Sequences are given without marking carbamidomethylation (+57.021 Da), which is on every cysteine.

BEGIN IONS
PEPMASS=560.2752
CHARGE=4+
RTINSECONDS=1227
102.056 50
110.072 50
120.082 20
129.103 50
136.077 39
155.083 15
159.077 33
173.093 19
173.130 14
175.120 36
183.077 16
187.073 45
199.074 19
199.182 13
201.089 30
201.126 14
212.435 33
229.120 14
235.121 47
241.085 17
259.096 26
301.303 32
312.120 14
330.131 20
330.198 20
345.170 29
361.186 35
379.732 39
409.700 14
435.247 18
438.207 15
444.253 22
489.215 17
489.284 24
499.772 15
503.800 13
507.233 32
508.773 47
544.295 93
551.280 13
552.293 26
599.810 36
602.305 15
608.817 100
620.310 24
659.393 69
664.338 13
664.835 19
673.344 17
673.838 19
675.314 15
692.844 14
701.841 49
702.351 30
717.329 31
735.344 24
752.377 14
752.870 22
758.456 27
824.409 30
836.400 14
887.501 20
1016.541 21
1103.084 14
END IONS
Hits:
1. HPQGSLDTGEEAEEVGLKGER (very high, 99%)
Molecular formula: C92H148N28O37; Monoisotopic mass: 2237.0560 Da; Precursor error: +7.0 ppm; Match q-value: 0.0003; Protein: Inhibin beta A chain (INHBA, P08476); Protein positions: 181-201; Taxon: Homo sapiens
Peak labels:
608.817  y11++
544.295  y10++
659.393  y6
102.056  imm. E
110.072  imm. H
701.841  y13++
235.121  b2
508.773  y9++
187.073  int GE
379.732  y7++
175.120  y1
599.810  y11-H2O++
361.186  y3
159.077  int TG
507.233  b5
717.329  b7-H2O
201.089  int EA
345.170  b3-H2O
758.456  y7
259.096  int EE
735.344  b7
620.310  b6
489.284  y4
444.253  y8++
1016.541  y9
330.131  int EEA
330.198  y6++
887.501  y8
664.835  y12-NH3++
173.093  int EA-CO
435.247  y8-H2O++
241.085  int EE-H2O
673.344  y12++
489.215  b5-H2O
183.077  int EA-H2O
602.305  b6-H2O
438.207  b9-H2O++
499.772  y9-H2O++
312.120  int EEA-H2O
836.400  b8
409.700  b8-H2O++
229.120  int LD
201.126  int SL
692.844  y13-H2O++
752.377  y14++
173.130  int SL-CO
664.338  y12-H2O++

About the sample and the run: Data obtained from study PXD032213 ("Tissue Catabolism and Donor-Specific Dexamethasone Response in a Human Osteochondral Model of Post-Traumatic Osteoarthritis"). This one is from Homo sapiens. Sample details: material: explant culture medium; clinical group: normal (Collins grade 0-1); treatment: mechanical injury + TNF-alpha/IL-6/sIL-6R; dose: 60% strain impact; 25 ng/mL TNF-alpha + 50 ng/mL IL-6 + 250 ng/mL sIL-6R; time: pooled medium days 3-21; medium: low-glucose phenol red-free DMEM. Cleaved with trypsin. Setup: Q Exactive HF-X, HCD.